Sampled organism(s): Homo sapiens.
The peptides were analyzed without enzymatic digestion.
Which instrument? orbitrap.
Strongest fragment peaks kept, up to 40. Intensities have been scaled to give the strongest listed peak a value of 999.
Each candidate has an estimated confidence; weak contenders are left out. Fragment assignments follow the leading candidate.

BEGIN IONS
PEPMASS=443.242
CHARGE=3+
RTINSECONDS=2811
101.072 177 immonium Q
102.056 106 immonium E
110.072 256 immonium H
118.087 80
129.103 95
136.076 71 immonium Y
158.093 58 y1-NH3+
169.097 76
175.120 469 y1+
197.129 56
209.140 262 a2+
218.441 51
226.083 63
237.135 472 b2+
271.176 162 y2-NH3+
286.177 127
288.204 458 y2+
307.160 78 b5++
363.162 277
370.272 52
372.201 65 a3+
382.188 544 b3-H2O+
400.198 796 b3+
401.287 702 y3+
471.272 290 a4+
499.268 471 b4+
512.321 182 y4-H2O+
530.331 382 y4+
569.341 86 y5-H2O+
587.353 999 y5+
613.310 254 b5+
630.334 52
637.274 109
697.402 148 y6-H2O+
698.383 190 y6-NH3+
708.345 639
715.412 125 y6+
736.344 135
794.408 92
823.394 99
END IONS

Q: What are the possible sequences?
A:
#1 HVYVNQGEILR: high, 99%

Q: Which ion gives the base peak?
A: What appears at m/z 587.353 is y5+, namely the last 5 residues (GEILR), charge 1+.

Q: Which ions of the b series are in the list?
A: b2, b3, b4 and b5.

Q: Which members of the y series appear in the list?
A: y1, y2, y3, y4, y5 and y6.

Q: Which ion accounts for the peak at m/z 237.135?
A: m/z 237.135 represents b2+, namely the first 2 residues (HV), charge 1+.